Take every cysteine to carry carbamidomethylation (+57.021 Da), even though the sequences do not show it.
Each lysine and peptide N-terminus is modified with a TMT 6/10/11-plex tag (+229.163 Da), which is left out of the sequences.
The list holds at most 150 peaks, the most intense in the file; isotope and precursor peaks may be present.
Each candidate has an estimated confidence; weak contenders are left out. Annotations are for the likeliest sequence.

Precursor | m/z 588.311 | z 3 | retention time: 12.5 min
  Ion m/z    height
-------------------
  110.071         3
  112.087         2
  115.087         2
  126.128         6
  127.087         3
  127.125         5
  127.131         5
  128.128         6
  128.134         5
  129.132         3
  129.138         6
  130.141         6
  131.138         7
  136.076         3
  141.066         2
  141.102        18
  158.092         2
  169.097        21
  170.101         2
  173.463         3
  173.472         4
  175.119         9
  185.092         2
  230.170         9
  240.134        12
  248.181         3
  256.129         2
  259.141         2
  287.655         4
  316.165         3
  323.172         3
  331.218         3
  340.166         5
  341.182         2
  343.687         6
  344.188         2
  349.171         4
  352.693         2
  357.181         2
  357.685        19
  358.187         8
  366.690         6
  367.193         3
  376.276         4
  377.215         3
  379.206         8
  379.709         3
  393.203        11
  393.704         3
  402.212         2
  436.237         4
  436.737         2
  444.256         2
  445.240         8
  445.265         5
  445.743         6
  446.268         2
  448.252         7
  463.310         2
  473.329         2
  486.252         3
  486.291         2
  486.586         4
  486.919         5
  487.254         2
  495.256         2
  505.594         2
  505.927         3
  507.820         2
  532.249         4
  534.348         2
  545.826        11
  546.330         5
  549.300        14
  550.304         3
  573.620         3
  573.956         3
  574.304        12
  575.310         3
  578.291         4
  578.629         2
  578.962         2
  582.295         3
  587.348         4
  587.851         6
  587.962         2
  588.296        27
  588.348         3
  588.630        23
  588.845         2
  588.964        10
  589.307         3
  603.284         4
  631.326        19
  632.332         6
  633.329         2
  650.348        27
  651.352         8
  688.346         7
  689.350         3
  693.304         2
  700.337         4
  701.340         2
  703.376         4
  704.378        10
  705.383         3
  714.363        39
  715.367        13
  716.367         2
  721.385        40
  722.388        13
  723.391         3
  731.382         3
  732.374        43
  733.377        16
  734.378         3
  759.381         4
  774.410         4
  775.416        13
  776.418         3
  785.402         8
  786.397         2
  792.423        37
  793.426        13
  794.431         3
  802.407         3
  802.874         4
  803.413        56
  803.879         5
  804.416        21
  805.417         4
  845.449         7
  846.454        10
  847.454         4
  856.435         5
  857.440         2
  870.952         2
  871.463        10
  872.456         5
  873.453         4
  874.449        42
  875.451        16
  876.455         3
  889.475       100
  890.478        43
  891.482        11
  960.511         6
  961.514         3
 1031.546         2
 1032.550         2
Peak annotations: 112.087 R-NH3 immonium | 126.128 reporter | 127.125 reporter | 127.131 reporter | 128.128 reporter | 128.134 reporter | 129.132 reporter | 129.138 reporter | 130.141 reporter | 131.138 reporter | 141.102 int(AP-CO) | 158.092 y1-NH3+ | 169.097 int(AP) | 170.101 int(AP) iso1 | 175.119 y1+ | 230.170 tag ion | 240.134 int(AAP) | 259.141 y2-NH3+ | 331.218 b1+ | 341.182 int(TAAP) | 377.215 y3+ | 436.237 y9-H2O++ | 436.737 y9-H2O++ iso1 | 445.240 y9++ | 445.265 b2+ | 445.743 y9++ iso1 | 446.268 b2+ iso1 | 448.252 y4+ | 549.300 y5+ | 550.304 y5+ iso1 | 574.304 b3+ | 575.310 b3+ iso1 | 631.326 b4+ | 632.332 b4+ iso1 | 650.348 y6+ | 651.352 y6+ iso1 | 703.376 y7-H2O+ | 704.378 a5+ | 705.383 a5+ iso1 | 714.363 b5-H2O+ | 715.367 b5-H2O+ iso1 | 716.367 b5-H2O+ iso2 | 721.385 y7+ | 722.388 y7+ iso1 | 723.391 y7+ iso2 | 732.374 b5+ | 733.377 b5+ iso1 | 734.378 b5+ iso2 | 774.410 y8-H2O+ | 775.416 a6+ | 776.418 a6+ iso1 | 785.402 b6-H2O+ | 792.423 y8+ | 793.426 y8+ iso1 | 794.431 y8+ iso2 | 803.413 b6+ | 804.416 b6+ iso1 | 805.417 b6+ iso2 | 846.454 a7+ | 847.454 a7+ iso1 | 856.435 b7-H2O+ | 857.440 b7-H2O+ iso1 | 871.463 y9-H2O+ | 874.449 b7+ | 875.451 b7+ iso1 | 876.455 b7+ iso2 | 889.475 y9+ | 890.478 y9+ iso1 | 891.482 y9+ iso2 | 960.511 y10+ | 961.514 y10+ iso1 | 1031.546 y11+ | 1032.550 y11+ iso1
Proposed peptide: TNEGTAAPAATTATTR
Certainty: high, 99%
Alternative assignments: none
Mods: only the fixed ones
Elemental formula: C69[13C]4H124N21[15N]O28
Calculated monoisotopic mass: 1761.9060 Da
Matched intensity: 72%
Bonds covered: 14 of 15
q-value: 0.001
Protein match: tRNA pseudouridine(55) synthase (CTHT_0062270, G0SE35)
Protein positions: 273-288
Protein's organism: Chaetomium thermophilum
Order not shown by the fragments: none

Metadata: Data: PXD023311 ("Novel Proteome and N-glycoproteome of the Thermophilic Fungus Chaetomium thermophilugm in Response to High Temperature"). Source species: Thermochaetoides thermophila. Experimental condition: strain: CGMCC 3.17990; material: mycelium; medium: CCM medium; time: 3 days growth; temperature: 30, 50 and 55 °C mixed in one TMT set; fraction: 4. Digestion of the proteins employed trypsin. The instrument in this experiment was Q Exactive Plus; ions were fragmented by HCD.